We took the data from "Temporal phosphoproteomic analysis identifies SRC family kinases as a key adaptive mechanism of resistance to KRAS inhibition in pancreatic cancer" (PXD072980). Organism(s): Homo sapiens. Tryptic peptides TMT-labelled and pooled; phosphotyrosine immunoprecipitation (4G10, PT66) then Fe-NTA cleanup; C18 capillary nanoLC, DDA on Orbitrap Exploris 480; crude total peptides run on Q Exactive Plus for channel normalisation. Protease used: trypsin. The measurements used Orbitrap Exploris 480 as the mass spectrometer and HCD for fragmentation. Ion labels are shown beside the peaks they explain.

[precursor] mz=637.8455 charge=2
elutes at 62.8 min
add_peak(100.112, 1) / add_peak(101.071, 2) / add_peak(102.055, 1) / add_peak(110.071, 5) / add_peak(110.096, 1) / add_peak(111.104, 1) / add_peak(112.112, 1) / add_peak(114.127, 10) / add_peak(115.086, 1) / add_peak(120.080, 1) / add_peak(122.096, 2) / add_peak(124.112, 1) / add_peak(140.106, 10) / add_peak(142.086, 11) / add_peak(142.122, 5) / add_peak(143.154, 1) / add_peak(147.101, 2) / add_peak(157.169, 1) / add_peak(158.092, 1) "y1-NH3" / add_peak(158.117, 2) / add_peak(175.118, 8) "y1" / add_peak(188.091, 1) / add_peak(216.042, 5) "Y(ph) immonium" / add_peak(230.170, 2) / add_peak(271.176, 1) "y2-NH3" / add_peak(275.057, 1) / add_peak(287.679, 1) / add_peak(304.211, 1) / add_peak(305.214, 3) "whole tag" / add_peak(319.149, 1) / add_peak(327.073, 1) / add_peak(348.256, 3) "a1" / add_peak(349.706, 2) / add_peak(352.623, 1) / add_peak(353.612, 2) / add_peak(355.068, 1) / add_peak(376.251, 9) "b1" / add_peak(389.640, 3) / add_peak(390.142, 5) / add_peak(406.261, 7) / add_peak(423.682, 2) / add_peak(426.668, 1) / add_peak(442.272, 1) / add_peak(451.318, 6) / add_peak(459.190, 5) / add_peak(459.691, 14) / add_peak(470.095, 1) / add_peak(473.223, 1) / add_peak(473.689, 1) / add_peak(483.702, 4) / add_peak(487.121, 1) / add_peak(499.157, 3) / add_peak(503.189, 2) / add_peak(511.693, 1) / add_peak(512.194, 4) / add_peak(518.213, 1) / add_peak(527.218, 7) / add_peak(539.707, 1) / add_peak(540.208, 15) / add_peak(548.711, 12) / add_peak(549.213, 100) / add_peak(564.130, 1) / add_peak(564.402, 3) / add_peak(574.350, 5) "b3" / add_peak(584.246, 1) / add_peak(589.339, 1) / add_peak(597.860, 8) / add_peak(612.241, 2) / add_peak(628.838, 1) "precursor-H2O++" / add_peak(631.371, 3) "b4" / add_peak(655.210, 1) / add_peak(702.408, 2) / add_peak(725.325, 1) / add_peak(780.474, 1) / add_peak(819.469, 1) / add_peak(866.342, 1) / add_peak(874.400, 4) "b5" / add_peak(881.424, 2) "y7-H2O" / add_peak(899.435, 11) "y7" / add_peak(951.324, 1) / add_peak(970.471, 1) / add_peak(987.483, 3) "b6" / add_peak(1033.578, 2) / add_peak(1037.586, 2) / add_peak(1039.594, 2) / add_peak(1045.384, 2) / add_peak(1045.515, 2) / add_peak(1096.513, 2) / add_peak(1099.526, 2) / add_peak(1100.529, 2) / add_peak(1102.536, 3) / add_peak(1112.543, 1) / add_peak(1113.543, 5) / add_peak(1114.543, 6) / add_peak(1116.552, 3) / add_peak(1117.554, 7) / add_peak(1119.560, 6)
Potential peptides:
1. [TMTpro]-APTGY[Phospho]IIR (prob. 90%)
Mods: a TMTpro tag on the N-terminus and phosphorylation on Y5 | Formula: C49[13C]7H93N12[15N]2O17P | Theoretical neutral mass: 1273.6756 Da | Mass error: +0.6 ppm | Bond coverage: 6 of 7 | Source protein: Zinc finger protein 185 (ZNF185, O15231) | Protein's organism: Homo sapiens | Order not shown by the fragments: P2-T3